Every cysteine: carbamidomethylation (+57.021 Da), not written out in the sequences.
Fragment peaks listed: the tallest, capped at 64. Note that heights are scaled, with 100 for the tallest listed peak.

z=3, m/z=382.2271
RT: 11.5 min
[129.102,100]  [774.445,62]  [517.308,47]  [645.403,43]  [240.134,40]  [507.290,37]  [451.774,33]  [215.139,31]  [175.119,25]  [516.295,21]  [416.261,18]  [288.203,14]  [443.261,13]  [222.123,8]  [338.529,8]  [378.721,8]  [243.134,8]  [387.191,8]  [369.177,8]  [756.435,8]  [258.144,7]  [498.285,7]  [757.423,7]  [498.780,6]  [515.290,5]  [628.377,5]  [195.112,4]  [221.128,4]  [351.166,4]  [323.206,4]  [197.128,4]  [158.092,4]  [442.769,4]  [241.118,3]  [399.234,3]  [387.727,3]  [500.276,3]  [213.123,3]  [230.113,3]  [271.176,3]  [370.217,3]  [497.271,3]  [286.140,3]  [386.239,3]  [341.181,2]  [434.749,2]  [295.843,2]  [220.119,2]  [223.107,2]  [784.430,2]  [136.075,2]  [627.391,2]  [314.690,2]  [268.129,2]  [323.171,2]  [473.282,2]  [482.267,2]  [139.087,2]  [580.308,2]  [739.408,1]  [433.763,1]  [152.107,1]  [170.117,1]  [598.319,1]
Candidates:
* LEKEKTQLR: 99%
Modified residues: none
Monoisotopic mass: 1143.6612 Da
Matched intensity: 68%
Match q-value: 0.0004
Measured neutral mass: 1143.659 Da
Assignments:
- 175.119: y1
- 288.203: y2
- 416.261: y3
- 517.308: y4
- 645.403: y5
- 323.206: y5^2
- 774.445: y6
- 387.727: y6^2
- 451.774: y7^2
- 516.295: y8^2
- 243.134: b2
- 500.276: b4
- 314.690: b5^2
- 158.092: y1-NH3
- 271.176: y2-NH3
- 399.234: y3-NH3
- 627.391: y5-H2O
- 756.435: y6-H2O
- 757.423: y6-NH3
- 378.721: y6-H2O^2
- 442.769: y7-H2O^2
- 443.261: y7-NH3^2
- 507.290: y8-H2O^2
- 215.139: a2
- 230.113: internal TQ
- 240.134: internal EK-H2O
- 258.144: internal EK
- 386.239: internal KEK

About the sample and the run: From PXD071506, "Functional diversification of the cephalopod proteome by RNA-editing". Species in the dataset: Homo sapiens and Doryteuthis pealeii. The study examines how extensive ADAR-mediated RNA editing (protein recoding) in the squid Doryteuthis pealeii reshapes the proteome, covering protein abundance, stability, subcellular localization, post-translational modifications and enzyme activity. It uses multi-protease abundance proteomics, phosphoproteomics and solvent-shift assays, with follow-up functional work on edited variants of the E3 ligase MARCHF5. The protease used was trypsin. The measurements used Orbitrap Exploris 480 as the mass spectrometer and HCD for fragmentation.